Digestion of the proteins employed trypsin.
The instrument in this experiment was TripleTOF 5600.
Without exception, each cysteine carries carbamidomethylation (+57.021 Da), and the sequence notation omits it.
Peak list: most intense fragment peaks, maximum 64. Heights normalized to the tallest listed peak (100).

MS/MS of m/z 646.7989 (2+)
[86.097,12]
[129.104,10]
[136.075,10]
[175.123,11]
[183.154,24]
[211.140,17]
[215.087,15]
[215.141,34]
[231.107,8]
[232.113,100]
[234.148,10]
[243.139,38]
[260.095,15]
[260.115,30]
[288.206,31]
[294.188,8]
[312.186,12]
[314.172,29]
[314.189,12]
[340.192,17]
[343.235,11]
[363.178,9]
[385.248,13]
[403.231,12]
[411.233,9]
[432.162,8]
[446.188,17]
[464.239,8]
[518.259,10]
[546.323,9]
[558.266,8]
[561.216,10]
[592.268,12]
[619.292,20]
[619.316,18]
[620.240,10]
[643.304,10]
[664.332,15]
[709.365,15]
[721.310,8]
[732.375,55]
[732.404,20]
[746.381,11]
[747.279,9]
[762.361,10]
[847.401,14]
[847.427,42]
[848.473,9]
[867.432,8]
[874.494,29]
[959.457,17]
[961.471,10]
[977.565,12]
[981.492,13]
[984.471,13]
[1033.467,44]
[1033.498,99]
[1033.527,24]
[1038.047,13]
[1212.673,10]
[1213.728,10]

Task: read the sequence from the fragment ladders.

The 2+ precursor at m/z 646.7989 corresponds to a neutral mass of 1291.583 Da.

Series: y; read from: C-terminus; start: water plus a proton (19.018):
y2 288.206: +269.188 = tentatively L/I + R, order unknown
y3 403.231: +115.025 = D
y4 518.259: +115.028 = D
y5 619.316: +101.057 = T
y7 847.427: +228.111 = tentatively D + L/I, or E + V, or M + P, order unknown
y8 1033.498: +186.071 = W
The last y ion falls 259.09 short of MH+, which corresponds to tentatively C(+57.02) + V, or M + Q, order unknown

We read the b series from the N-terminus, starting from a proton (1.007):
b? 446.188: +445.181 = a gap that this step does not resolve
b? 561.216: +115.028 = D

Given the precursor mass, the b ion at 561.216 and the y ion at 619.316 break bonds that are 113.07 apart: L/I

Partial sequence: [gap 259.09]WDLTDD[gap 269.188]. L = Leu or Ile.

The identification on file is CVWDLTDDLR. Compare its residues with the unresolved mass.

The gap of 259.09 is C(+57.02)V, calculated 259.099.
The gap of 269.188 is LR, calculated 269.185.
Peptide mass: 1291.587 Da (calculated).

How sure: 99%
Labelled peaks:
Imm-L/I	86.097
a2+	232.113
y2+	288.206
y3+	403.231
b3+	446.188
y4+	518.259
y9-NH3++	558.266
b4+	561.216
y5+	619.316
y7+	847.427
y8+	1033.498